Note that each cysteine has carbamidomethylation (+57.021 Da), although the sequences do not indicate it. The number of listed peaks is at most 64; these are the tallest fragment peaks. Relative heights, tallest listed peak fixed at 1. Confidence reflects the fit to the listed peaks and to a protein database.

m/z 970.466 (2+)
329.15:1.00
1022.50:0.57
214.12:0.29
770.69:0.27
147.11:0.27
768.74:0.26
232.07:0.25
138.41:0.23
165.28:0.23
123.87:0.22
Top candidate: VNDFAEEIAQTFVEAEK
Match probability: 0.90
Formula: C86H130N20O31
Intensity explained: 59%
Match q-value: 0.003
Protein match: Uncharacterized protein (Tb07.22O10.180, Q57XQ0)
Order not shown by the fragments: V1-N2, F4-I8, A9-E16
Interpreted peaks:
147.11,y1
214.12,b2
329.15,b3
1022.50,y9

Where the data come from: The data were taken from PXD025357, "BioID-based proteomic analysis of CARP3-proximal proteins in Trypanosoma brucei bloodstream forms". This sample is of Trypanosoma brucei origin. Sample conditions: material: cells; time: bloodstream form. Proteins were cut into peptides with trypsin. The peptides were measured on Q Exactive. Note that fragments of known charge are reported as if singly charged.